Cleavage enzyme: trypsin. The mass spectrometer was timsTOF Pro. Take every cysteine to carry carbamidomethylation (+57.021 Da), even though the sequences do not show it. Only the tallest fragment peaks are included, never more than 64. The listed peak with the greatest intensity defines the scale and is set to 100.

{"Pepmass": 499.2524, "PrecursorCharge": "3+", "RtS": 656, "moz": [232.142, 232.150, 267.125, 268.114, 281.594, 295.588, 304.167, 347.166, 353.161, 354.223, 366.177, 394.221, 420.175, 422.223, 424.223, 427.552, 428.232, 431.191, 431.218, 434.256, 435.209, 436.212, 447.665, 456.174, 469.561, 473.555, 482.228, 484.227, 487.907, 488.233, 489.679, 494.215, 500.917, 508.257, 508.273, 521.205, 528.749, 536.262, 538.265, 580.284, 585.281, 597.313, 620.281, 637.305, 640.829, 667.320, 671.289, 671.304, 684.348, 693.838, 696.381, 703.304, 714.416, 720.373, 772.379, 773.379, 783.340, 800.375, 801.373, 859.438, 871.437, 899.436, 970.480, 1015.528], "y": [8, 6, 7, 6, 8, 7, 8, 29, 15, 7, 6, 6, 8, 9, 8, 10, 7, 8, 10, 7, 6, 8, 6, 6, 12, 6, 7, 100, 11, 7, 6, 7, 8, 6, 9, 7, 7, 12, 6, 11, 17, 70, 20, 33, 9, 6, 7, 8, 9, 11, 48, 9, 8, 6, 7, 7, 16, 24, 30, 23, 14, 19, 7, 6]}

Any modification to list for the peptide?
No reportable modification.

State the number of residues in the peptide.
A total of 13 residues.

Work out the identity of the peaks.
y2 232.142
y3 347.166
y4 484.227
y5 597.313
y6 696.381
y7 859.438
y9 1015.528
y9^2 508.273
y11^2 640.829
y11^3 427.552
b3 353.161
b6 637.305
b7 800.375
b8 899.436
y5-17 580.284
b5-17 521.205
b6-17 620.281
b7-17 783.340
a7 772.379
IHD internal 366.177
a7+i 773.379

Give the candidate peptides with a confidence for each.
TNHQGVYVIHDGR, very strong